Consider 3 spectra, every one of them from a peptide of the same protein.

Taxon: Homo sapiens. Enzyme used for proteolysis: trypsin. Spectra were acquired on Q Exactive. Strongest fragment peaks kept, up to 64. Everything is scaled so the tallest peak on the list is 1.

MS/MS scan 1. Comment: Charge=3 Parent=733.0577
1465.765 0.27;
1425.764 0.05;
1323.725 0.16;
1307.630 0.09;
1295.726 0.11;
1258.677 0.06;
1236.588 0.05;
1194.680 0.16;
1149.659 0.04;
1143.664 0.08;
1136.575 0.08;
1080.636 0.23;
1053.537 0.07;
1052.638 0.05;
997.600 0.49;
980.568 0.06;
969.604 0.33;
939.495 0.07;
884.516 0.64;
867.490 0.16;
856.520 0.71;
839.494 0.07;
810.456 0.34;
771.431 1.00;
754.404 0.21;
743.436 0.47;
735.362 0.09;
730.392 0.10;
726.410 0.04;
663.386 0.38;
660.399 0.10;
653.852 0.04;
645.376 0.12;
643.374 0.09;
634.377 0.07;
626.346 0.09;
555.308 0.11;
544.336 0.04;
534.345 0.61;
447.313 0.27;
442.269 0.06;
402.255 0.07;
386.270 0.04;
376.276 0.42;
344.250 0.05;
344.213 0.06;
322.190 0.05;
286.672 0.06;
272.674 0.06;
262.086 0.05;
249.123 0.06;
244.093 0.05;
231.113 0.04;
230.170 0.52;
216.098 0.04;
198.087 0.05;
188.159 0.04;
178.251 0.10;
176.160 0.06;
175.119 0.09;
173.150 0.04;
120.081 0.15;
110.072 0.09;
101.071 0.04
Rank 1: [TMT6plex]-RGEAQLLM[Oxidation]NEFESAK[TMT6plex]
Match probability: 99%
Peaks accounted for: 376.276 is y1, 447.313 is y2, 534.345 is y3, 663.386 is y4, 810.456 is y5, 939.495 is y6, 1053.537 is y7, 386.270 is b1, 286.672 is b3^2+, 643.374 is b4, 322.190 is b4^2+, 771.431 is b5, 884.516 is b6, 997.600 is b7, 1258.677 is b9, 645.376 is y4-H2O, 1136.575 is y8-CH4SO, 555.308 is b3-NH3, 626.346 is b4-NH3, 754.404 is b5-NH3, 867.490 is b6-NH3, 980.568 is b7-NH3, 1080.636 is b8-CH4SO, 1194.680 is b9-CH4SO, 1323.725 is b10-CH4SO, 544.336 is a3, 743.436 is a5, 856.520 is a6, 969.604 is a7, 216.098 is int NE-CO, 244.093 is int NE, 262.086 is int M[Oxidation]N, 101.071 is immonium Q, 120.081 is immonium F, 230.170 is tag ion

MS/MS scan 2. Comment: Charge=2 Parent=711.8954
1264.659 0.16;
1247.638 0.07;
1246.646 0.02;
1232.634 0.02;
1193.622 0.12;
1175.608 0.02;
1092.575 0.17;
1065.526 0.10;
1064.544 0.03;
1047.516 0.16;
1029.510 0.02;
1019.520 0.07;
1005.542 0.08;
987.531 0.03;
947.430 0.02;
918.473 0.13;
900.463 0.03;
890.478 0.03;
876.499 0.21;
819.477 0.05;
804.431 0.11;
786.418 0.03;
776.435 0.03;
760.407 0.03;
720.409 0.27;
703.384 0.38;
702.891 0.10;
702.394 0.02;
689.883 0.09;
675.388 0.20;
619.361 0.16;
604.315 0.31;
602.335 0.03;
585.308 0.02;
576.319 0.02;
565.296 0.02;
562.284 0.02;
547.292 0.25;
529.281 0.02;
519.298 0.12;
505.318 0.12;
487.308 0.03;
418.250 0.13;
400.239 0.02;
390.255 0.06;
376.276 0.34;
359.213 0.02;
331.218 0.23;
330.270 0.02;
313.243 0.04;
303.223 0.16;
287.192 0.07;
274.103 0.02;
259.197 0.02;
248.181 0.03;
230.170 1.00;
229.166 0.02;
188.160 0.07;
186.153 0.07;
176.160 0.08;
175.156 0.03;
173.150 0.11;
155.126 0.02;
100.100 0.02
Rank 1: [TMT6plex]-TSEGVTNEK[TMT6plex]
Match probability: 99%
Peaks accounted for: 376.276 is y1, 505.318 is y2, 619.361 is y3, 720.409 is y4, 819.477 is y5, 876.499 is y6, 1005.542 is y7, 1092.575 is y8, 331.218 is b1, 418.250 is b2, 547.292 is b3, 604.315 is b4, 703.384 is b5, 804.431 is b6, 918.473 is b7, 1047.516 is b8, 487.308 is y2-H2O, 602.335 is y3-NH3, 702.394 is y4-H2O, 987.531 is y7-H2O, 400.239 is b2-H2O, 529.281 is b3-H2O, 786.418 is b6-H2O, 900.463 is b7-H2O, 1029.510 is b8-H2O, 303.223 is a1, 390.255 is a2, 519.298 is a3, 576.319 is a4, 675.388 is a5, 776.435 is a6, 890.478 is a7, 1019.520 is a8, 702.891 is prec-H2O^2+, 274.103 is int SEG, 230.170 is tag ion

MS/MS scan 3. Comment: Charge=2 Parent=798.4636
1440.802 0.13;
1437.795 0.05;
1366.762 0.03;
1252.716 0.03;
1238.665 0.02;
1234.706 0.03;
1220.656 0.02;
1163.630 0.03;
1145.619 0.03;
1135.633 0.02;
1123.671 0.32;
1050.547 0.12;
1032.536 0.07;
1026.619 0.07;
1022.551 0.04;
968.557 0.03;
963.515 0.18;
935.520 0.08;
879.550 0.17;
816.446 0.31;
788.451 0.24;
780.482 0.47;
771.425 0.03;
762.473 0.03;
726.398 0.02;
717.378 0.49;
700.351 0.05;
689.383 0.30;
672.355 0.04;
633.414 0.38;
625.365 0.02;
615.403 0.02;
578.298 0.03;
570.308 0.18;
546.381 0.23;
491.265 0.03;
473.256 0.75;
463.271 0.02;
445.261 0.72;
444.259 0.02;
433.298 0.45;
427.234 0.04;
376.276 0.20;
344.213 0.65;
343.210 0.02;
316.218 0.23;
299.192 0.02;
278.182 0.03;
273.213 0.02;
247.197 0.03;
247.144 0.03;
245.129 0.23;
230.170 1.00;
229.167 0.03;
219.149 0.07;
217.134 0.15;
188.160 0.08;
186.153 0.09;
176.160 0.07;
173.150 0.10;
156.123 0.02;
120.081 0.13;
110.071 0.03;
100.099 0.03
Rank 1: [TMT6plex]-NEPFVFSLGK[TMT6plex]
Match probability: 99%
Peaks accounted for: 376.276 is y1, 433.298 is y2, 546.381 is y3, 633.414 is y4, 780.482 is y5, 879.550 is y6, 1026.619 is y7, 1123.671 is y8, 1252.716 is y9, 344.213 is b1, 473.256 is b2, 570.308 is b3, 717.378 is b4, 816.446 is b5, 963.515 is b6, 1050.547 is b7, 1163.630 is b8, 1220.656 is b9, 615.403 is y4-H2O, 762.473 is y5-H2O, 1234.706 is y9-H2O, 700.351 is b4-NH3, 1032.536 is b7-H2O, 1145.619 is b8-H2O, 316.218 is a1, 445.261 is a2, 689.383 is a4, 788.451 is a5, 935.520 is a6, 1022.551 is a7, 1135.633 is a8, 217.134 is int PF-CO, 219.149 is int FV-CO, 245.129 is int PF, 247.144 is int FV, 491.265 is int PFVF, 578.298 is int PFVFS, 120.081 is immonium F, 230.170 is tag ion

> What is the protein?
Peptidyl-prolyl cis-trans isomerase FKBP5 (FKBP5, Q13451).

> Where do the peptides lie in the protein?
NEPFVFSLGK (74-83), RGEAQLLMNEFESAK (357-371), TSEGVTNEK (433-441).

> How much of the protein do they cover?
The sequence coverage is 34 of 457 residues, equal to 7%.